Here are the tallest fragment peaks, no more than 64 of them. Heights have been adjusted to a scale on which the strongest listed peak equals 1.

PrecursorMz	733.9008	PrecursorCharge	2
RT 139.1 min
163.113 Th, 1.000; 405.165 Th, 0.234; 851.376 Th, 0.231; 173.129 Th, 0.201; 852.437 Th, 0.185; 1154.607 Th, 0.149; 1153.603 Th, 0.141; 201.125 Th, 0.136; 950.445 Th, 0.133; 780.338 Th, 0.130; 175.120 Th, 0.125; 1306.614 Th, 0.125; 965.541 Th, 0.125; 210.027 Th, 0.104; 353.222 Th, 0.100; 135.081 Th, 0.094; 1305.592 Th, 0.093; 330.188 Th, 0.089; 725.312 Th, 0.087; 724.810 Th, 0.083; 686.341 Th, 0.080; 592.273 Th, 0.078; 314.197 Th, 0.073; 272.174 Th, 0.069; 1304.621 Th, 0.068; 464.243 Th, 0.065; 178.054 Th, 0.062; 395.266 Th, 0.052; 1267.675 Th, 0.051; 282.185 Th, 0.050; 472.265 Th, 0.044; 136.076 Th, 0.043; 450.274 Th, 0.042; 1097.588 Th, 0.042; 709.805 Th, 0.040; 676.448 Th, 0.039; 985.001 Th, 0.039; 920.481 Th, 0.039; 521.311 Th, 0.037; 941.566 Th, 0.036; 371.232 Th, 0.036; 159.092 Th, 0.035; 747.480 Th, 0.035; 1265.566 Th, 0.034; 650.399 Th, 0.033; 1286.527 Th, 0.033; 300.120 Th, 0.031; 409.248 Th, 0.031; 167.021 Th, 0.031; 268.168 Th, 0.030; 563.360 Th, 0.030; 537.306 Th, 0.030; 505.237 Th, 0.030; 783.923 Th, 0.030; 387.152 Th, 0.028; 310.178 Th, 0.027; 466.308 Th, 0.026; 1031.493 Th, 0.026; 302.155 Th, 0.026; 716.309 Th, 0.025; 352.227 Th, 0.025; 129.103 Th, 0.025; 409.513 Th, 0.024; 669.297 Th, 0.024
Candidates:
#1 SLLGMLSDLQVYK 0.99
Chemical formula: C66H111N15O20S
Monoisotopic mass: 1465.7851 Da
Precursor mass error: +1.4 ppm
Share of listed intensity explained: 21%
Species: Homo sapiens
Neutral mass: 1465.787 Da
Peak assignments:
* 310.178 = y2
* 409.248 = y3
* 537.306 = y4
* 650.399 = y5
* 965.541 = y8
* 1153.603 = y10
* 201.125 = b2
* 371.232 = b4
* 129.103 = y1-H2O
* 353.222 = b4-H2O
* 173.129 = a2
* 302.155 = LGM internal
* 136.076 = imm Y
* 1154.607 = y10 13C

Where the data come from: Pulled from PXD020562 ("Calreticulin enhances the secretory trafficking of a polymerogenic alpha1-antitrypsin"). Source organism: Homo sapiens. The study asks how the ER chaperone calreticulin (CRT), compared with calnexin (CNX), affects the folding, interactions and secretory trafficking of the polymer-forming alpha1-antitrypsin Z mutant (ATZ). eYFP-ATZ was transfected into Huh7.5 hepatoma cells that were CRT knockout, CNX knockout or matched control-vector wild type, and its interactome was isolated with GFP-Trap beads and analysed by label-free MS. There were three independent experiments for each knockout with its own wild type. Sample details: strain: Huh7.5; material: hepatoma cells; treatment: transfected with eYFP-ATZ; extract: GFP-Trap pull-down of eYFP-ATZ. Digestion of the proteins employed trypsin. Precursors were fragmented using HCD.